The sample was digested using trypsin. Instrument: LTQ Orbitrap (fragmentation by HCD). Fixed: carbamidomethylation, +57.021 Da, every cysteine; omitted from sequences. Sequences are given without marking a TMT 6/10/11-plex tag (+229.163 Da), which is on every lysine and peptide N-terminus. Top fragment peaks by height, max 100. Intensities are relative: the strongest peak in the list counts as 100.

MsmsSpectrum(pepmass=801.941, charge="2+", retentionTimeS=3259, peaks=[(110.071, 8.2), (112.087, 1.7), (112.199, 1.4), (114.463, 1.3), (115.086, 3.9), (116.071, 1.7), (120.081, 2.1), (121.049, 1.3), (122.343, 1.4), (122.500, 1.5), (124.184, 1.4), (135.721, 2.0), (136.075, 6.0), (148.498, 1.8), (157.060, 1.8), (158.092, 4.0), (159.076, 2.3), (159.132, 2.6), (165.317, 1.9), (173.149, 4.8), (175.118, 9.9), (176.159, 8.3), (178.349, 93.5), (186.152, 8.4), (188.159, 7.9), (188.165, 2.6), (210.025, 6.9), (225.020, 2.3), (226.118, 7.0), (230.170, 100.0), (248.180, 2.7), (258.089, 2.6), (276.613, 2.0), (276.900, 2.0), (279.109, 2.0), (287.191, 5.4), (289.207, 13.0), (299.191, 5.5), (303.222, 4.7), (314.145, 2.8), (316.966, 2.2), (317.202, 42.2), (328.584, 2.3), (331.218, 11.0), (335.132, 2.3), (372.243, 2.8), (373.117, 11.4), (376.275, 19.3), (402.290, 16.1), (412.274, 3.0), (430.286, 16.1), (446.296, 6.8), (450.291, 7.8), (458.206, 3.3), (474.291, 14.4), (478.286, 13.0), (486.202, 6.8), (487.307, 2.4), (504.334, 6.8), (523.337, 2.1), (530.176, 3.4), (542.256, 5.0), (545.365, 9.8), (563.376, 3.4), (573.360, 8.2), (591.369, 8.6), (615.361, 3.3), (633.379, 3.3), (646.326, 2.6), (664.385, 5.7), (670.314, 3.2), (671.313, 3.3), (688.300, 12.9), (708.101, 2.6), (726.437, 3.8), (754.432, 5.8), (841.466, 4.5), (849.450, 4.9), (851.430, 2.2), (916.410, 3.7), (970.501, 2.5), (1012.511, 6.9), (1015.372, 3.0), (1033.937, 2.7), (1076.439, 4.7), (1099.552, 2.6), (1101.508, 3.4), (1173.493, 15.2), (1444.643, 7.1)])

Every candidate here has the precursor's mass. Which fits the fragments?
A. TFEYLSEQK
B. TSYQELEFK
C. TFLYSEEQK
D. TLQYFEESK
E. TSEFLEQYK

C - TFLYSEEQK. Matched fragment ions of the b and y series: 7 for A, 3 for B, 12 for C, 2 for D and 2 for E.

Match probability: 99%
Assignments: immonium F at 120.081; immonium Y at 136.075; whole tag at 230.170; a1 at 303.222; b1 at 331.218; y1 at 376.275; a2 at 450.291; b2 at 478.286; y2-NH3 at 487.307; y2 at 504.334; a3 at 563.376; b3-H2O at 573.360; b3 at 591.369; y3-H2O at 615.361; y3 at 633.379; a4 at 726.437; b4 at 754.432; b5 at 841.466; y5 at 849.450; b6 at 970.501; y6 at 1012.511; b7 at 1099.552